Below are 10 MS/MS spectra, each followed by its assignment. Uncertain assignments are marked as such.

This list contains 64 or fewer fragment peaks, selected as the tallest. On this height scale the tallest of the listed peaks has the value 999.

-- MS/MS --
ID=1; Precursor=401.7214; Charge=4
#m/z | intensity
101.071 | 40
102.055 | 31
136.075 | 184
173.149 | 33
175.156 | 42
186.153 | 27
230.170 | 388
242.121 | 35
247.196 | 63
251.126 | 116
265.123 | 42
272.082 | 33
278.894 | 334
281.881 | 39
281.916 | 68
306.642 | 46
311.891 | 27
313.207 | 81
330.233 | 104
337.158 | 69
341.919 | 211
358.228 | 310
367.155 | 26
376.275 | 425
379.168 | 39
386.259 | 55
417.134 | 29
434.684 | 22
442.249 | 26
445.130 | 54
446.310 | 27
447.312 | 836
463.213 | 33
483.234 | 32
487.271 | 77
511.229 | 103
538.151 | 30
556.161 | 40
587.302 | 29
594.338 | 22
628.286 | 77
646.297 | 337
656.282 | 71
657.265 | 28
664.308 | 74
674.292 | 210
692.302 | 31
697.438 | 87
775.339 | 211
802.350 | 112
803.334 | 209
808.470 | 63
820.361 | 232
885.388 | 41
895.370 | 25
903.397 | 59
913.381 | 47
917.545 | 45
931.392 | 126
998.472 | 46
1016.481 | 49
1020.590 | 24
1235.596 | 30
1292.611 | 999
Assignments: 101.071 = Q immonium, 102.055 = E immonium, 136.075 = Y immonium, 230.170 = cleaved tag, 330.233 = a1, 358.228 = b1, 376.275 = y1, 447.312 = y2, 483.234 = a2, 511.229 = b2, 646.297 = a3, 656.282 = b3-H2O, 657.265 = b3-NH3, 674.292 = b3, 775.339 = a4, 803.334 = b4, 903.397 = a5, 913.381 = b5-H2O, 931.392 = b5
Suggested sequence: [+229.1629]-QEYEQLIAK[+229.1629] plus an aluminium ion in place of three protons (+23.958 Da), site not determined (high)
Neutral mass: 1602.856 Da

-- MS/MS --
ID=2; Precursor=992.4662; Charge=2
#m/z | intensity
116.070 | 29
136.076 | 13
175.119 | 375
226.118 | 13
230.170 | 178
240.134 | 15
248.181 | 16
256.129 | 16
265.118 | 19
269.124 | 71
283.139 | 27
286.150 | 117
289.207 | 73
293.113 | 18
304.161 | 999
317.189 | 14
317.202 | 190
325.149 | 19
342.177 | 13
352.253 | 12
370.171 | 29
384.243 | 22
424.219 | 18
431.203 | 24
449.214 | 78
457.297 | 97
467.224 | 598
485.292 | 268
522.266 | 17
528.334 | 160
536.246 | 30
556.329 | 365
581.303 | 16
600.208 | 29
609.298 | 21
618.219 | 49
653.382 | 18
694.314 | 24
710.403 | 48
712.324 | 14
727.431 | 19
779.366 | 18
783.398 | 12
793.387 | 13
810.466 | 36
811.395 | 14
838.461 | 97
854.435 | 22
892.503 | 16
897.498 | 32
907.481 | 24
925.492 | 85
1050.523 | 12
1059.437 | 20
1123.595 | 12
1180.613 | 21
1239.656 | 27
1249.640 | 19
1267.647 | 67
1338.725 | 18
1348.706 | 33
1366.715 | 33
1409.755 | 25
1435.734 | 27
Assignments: 136.076 = Y immonium, 175.119 = y1, 226.118 = internal-APG, 230.170 = cleaved tag, 240.134 = internal-PAA, 256.129 = internal-PTG, 265.118 = internal-YE-CO, 283.139 = internal-PGQ, 286.150 = y2-H2O, 289.207 = a1, 293.113 = internal-YE, 304.161 = y2, 317.202 = b1, 370.171 = internal-PGQS, 449.214 = y3-H2O, 457.297 = a3, 467.224 = y3, 485.292 = b3, 522.266 = internal-PAAPGQ, 528.334 = a4, 556.329 = b4, 600.208 = y4-H2O, 618.219 = y4, 653.382 = b5, 710.403 = b6, 810.466 = a7, 838.461 = b7, 897.498 = a8, 907.481 = b8-H2O, 925.492 = b8, 1059.437 = y9, 1123.595 = b10, 1180.613 = b11, 1239.656 = a12, 1249.640 = b12-H2O, 1267.647 = b12, 1338.725 = a13, 1348.706 = b13-H2O, 1366.715 = b13
Suggested sequence: [+229.1629]-SPAAPGQSPTGSVC[+47.9847]YER (high)
Intensity explained: 89%; Neutral mass: 1982.918 Da

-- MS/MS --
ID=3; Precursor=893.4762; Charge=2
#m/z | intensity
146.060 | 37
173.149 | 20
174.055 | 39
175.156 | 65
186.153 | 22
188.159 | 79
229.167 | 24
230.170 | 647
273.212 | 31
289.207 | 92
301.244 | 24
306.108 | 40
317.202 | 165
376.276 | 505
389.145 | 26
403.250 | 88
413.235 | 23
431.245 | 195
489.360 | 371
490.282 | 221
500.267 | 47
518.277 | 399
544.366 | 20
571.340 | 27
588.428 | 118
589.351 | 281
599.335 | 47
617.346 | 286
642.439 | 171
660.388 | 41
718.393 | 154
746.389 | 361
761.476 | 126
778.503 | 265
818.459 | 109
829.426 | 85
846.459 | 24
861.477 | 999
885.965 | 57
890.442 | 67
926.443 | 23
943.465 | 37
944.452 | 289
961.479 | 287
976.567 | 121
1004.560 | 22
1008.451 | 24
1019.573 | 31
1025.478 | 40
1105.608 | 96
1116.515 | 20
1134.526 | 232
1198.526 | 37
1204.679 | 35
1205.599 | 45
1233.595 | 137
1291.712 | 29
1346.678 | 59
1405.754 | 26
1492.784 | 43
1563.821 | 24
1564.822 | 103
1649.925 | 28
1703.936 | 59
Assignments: 230.170 = cleaved tag, 289.207 = a1, 306.108 = internal-DW[+3.9949], 317.202 = b1, 376.276 = y1, 403.250 = a2, 413.235 = b2-H2O, 431.245 = b2, 489.360 = y2, 490.282 = a3, 500.267 = b3-H2O, 518.277 = b3, 588.428 = y3, 589.351 = a4, 599.335 = b4-H2O, 617.346 = b4, 718.393 = a5, 746.389 = b5, 761.476 = y4-NH3, 778.503 = y4, 829.426 = b6-CH4SO, 861.477 = precursor-CH4SO^2, 944.452 = b7-CH4SO, 976.567 = y6-CH4SO, 1008.451 = b7, 1105.608 = y7-CH4SO, 1134.526 = b8-CH4SO, 1198.526 = b8, 1204.679 = y8-CH4SO, 1233.595 = b9-CH4SO, 1291.712 = y9-CH4SO, 1346.678 = b10-CH4SO, 1405.754 = y10-CH4SO
Suggested sequence: [+229.1629]-SNSVEM[+15.9949]DW[+3.9949]VLK[+229.1629] (high)
Intensity explained: 80%; Neutral mass: 1784.938 Da

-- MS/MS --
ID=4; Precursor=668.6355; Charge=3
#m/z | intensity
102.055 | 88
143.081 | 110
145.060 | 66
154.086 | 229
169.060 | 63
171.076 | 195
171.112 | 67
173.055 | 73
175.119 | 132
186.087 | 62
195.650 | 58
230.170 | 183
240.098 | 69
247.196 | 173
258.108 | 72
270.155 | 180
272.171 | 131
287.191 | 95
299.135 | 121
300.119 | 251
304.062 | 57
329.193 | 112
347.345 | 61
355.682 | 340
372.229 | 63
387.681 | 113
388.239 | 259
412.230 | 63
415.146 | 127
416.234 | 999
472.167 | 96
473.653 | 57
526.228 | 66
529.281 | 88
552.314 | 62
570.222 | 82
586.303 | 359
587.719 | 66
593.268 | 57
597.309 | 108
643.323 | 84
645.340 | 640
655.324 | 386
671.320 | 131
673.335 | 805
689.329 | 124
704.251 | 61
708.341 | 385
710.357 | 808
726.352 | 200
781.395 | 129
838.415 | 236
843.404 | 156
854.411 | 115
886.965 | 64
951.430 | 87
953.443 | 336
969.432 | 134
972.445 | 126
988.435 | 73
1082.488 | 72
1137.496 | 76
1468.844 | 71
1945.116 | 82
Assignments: -
Suggested sequence: not identified
Neutral mass: 2002.885 Da

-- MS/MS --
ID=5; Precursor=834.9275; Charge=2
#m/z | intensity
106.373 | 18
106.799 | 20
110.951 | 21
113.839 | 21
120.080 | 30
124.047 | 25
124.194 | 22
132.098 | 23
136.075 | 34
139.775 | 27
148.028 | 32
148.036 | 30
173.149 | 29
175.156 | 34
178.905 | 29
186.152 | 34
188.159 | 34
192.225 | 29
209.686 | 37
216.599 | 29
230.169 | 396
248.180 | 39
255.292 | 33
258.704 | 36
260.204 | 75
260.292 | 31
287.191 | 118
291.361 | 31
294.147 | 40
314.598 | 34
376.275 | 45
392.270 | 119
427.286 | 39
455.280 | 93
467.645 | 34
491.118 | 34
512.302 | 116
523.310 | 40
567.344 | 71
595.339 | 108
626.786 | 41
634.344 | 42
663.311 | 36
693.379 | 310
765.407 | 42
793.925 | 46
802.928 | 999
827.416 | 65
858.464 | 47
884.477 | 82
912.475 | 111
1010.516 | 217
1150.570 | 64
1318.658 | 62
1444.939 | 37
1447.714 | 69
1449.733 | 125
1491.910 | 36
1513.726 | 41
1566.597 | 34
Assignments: 120.080 = F immonium, 230.169 = cleaved tag, 287.191 = b1, 376.275 = y1, 427.286 = a3, 455.280 = b3, 512.302 = b4, 523.310 = y2, 595.339 = b5-CH4SO, 693.379 = y4, 765.407 = b7-CH4SO, 802.928 = precursor-CH4SO^2, 912.475 = b8-CH4SO, 1010.516 = y7, 1150.570 = y9-CH4SO, 1318.658 = y11-CH4SO
Suggested sequence: [+229.1629]-GPAGM[+15.9949]P[+15.9949]GFP[+15.9949]GM[+15.9949]K[+229.1629] (low)
Neutral mass: 1667.840 Da

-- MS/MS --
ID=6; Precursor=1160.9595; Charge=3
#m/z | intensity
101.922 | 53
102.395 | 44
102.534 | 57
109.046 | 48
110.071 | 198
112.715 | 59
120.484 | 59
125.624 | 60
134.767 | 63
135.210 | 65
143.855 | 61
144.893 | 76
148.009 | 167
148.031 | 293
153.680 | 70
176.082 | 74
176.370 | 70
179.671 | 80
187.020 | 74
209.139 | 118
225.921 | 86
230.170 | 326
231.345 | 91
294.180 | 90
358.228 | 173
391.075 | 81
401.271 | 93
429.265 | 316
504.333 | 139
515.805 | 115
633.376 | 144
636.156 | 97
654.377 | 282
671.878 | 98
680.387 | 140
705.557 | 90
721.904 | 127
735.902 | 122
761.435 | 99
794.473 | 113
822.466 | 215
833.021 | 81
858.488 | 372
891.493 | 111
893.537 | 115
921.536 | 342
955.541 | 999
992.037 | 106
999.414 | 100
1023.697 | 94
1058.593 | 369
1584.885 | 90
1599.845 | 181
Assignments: 110.071 = H immonium, 230.170 = cleaved tag, 358.228 = b1, 401.271 = a2, 429.265 = b2, 504.333 = y2, 633.376 = y3, 654.377 = b4, 671.878 = b11^2, 735.902 = b12^2, 761.435 = y4, 794.473 = a6, 822.466 = b6, 858.488 = y5, 893.537 = a7, 921.536 = b7, 955.541 = y6, 1058.593 = b8, 1599.845 = b13
Suggested sequence: [+229.1629]-QAPQPAVHVQGQEPLTASMLAAAPPQEQK[+229.1629] (very high)
Intensity explained: 60%; Neutral mass: 3479.857 Da

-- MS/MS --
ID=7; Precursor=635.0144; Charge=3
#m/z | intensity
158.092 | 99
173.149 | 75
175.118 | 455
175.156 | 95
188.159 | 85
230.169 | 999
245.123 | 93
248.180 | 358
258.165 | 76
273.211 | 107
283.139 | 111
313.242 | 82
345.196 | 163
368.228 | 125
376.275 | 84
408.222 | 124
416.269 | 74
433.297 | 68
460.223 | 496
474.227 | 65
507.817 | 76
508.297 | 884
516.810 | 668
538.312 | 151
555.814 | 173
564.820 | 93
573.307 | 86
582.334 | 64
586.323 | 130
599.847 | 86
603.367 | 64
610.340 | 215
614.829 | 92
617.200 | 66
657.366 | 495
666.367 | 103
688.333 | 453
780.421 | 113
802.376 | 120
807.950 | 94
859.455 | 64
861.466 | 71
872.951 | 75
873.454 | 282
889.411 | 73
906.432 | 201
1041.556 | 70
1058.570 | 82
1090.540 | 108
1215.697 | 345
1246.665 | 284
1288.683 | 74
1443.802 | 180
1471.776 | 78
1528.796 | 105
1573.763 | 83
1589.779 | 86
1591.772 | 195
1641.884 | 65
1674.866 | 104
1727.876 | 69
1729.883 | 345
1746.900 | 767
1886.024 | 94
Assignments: 158.092 = y1-NH3, 175.118 = y1, 230.169 = cleaved tag, 245.123 = y2-NH3, 283.139 = internal-PGAG, 345.196 = b1, 460.223 = b2, 507.817 = y8^2, 573.307 = b3, 614.829 = b7-H2O^2, 657.366 = y7, 688.333 = b4, 802.376 = b5, 889.411 = b6, 1215.697 = y10, 1246.665 = b7, 1443.802 = y12, 1471.776 = b10, 1528.796 = b11, 1641.884 = b12
Suggested sequence: [+229.1629]-DDIDNSK[+229.1629]PGAGLSR (very high)
Intensity explained: 41%; Neutral mass: 1902.021 Da

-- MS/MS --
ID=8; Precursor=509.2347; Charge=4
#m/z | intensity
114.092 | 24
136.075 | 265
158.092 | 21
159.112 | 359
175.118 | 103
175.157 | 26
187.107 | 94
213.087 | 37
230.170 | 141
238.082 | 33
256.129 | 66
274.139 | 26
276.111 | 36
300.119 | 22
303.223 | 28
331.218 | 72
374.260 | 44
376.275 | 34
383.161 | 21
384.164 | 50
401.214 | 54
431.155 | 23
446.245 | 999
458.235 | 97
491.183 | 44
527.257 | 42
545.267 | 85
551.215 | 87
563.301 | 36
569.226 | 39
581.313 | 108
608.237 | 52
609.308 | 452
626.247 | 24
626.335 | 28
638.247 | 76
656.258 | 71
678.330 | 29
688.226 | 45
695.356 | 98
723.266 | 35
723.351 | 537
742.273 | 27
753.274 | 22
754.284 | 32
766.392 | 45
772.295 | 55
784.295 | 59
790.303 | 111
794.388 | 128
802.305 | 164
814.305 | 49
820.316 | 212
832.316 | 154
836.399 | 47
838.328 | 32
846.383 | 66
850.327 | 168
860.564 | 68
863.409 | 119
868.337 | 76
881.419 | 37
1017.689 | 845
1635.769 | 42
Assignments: 136.075 = Y immonium, 158.092 = y1-NH3, 159.112 = internal-SV-CO, 175.118 = y1, 187.107 = internal-SV, 230.170 = cleaved tag, 256.129 = internal-SVS-H2O, 274.139 = internal-SVS, 303.223 = a1, 331.218 = b1, 401.214 = y3, 446.245 = b2, 458.235 = y4, 527.257 = y5-H2O, 545.267 = y5, 581.313 = a3, 609.308 = b3, 695.356 = a4, 723.351 = b4, 753.274 = y7-H2O, 766.392 = a5, 794.388 = b5, 850.327 = y8-H2O, 863.409 = b6-H2O, 868.337 = y8, 881.419 = b6
Suggested sequence: [+229.1629]-TDYNASVSVPDSSGPER, carrying an aluminium ion in place of three protons (+23.958 Da) at an undetermined site (high)
Neutral mass: 2032.910 Da

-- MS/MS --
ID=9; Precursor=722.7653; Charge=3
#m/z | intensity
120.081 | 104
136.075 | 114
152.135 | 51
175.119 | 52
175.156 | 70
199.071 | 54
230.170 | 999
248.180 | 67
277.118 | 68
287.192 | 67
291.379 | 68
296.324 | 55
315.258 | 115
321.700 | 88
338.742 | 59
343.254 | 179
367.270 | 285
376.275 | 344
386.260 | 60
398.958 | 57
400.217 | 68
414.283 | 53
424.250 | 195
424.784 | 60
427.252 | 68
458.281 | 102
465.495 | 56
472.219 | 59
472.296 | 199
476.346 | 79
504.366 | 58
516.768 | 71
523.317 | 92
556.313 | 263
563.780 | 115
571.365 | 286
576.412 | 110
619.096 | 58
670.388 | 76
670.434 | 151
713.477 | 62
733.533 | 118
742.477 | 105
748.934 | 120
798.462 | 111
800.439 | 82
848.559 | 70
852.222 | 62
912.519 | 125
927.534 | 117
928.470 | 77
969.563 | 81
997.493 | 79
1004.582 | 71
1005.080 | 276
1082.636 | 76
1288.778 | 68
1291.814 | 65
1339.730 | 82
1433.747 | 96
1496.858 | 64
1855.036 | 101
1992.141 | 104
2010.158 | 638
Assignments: 136.075 = Y immonium, 230.170 = cleaved tag, 315.258 = a1, 343.254 = b1, 367.270 = y2^2, 376.275 = y1, 424.784 = y3^2, 472.296 = b2, 571.365 = b3, 670.434 = b4, 733.533 = y2, 848.559 = y3, 927.534 = b7
Suggested sequence: [+229.1629]-IEVVAGEYNIDK[+229.1629]K[+229.1629] picked at isotope +1 (very high)
Intensity explained: 38%; Neutral mass: 2165.274 Da (M+1 peak)

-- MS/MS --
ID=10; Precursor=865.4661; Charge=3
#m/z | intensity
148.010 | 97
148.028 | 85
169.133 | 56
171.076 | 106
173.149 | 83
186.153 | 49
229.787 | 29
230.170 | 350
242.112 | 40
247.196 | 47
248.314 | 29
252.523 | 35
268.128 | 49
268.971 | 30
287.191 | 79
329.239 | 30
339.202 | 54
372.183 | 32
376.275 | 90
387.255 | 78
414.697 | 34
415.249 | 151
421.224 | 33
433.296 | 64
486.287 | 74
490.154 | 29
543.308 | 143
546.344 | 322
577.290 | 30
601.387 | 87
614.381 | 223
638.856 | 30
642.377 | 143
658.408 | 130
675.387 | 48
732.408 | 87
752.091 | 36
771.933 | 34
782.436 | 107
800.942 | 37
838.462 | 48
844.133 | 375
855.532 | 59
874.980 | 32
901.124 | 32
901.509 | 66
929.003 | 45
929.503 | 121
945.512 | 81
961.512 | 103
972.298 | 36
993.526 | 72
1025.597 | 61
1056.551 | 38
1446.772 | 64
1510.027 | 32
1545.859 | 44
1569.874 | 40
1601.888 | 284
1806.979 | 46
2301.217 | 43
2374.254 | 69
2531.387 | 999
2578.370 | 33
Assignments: 230.170 = cleaved tag, 287.191 = b1, 376.275 = y1, 387.255 = a2, 415.249 = b2, 433.296 = y2, 486.287 = b3, 543.308 = b4, 546.344 = y3, 614.381 = a5, 642.377 = b5, 675.387 = y4, 732.408 = y5, 782.436 = b7-CH4SO, 844.133 = precursor-CH4SO^3, 874.980 = y13^2, 929.503 = b8-CH4SO, 961.512 = y8, 1569.874 = b12-CH4SO, 1601.888 = y12
Suggested sequence: [+229.1629]-GQAGVM[+15.9949]GFP[+15.9949]GP[+15.9949]K[+229.1629]GTAGEP[+15.9949]GK[+229.1629] (moderate)
Neutral mass: 2593.376 Da

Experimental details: Organism: Mus musculus. Ex vivo enhanced RNA interactome capture (eRIC) was used to define the RNA-bound proteomes of mouse brain, kidney and liver, comparing UV-crosslinked organ cryosections with non-crosslinked controls and with the total proteome input. Organ cryosections UV-crosslinked (254 nm) or not, lysed, poly(A) RNPs captured on LNA2.T beads and RNase-eluted; SP3 digestion, TMT10plex labelling, high-pH fractionation; nano-LC C18 on Orbitrap Fusion Lumos, positive DDA. Digested with trypsin. Data were collected on Orbitrap Fusion Lumos.